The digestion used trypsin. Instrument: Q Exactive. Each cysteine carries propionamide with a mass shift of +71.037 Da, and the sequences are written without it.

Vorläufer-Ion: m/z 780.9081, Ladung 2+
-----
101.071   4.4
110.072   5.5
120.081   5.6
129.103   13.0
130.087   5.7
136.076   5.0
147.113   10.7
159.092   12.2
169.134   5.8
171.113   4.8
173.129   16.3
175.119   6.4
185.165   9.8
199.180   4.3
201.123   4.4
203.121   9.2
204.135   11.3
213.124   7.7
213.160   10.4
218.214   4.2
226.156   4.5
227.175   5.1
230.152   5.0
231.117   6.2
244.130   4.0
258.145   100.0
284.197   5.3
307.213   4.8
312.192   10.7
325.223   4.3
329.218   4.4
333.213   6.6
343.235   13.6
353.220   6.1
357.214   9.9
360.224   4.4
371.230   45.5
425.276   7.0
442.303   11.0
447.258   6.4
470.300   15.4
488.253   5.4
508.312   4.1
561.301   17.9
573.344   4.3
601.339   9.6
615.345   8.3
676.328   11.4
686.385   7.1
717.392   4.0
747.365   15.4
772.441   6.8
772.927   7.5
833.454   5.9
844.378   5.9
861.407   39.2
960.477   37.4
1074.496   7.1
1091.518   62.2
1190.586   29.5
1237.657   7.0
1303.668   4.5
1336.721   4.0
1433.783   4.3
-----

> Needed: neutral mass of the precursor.
The m/z less the proton mass (1.00728), all multiplied by 2, is 1559.802 Da.

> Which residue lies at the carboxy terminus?
K = lysine.

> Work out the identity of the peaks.
- y1 +K, 147.113
- y3 +SV, 333.213
- y4 +N, 447.258
- y5 +N, 561.301
- y6 +D, 676.328
- y7 +A, 747.365
- y8 +N, 861.407
- y9 +V, 960.477
- y10 +M, 1091.518
- y11 +V, 1190.586
- y12 +L, 1303.668
- b3 +SGL, 258.145
- b4 +L, 371.230
- b5 +V, 470.300
- b6 +M, 601.339
- y1-H2O, 129.103
- y1-NH3, 130.087
- y8-NH3, 844.378
- y10-NH3, 1074.496
- b4-H2O, 353.220
- a3, 230.152
- a4, 343.235
- a5, 442.303
- a6, 573.344
- internal GL, 171.113
- internal LV-CO, 185.165
- internal LL-CO, 199.180
- internal VM-CO, 203.121
- internal LV, 213.160
- internal LL, 227.175
- internal VM, 231.117
- internal GLL, 284.197

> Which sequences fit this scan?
{"SGLLVMVNADNNSVK": "almost certain, 99%"}

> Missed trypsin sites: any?
No site was missed.

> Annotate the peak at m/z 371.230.
At m/z 371.230: b4, corresponding to the first 4 residues (SGLL), charge 1+.

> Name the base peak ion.
mz=258.145; ion=b3; description=the first 3 residues (SGL), charge 1+

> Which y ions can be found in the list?
y1, y3, y4, y5, y6, y7, y8, y9, y10, y11 and y12.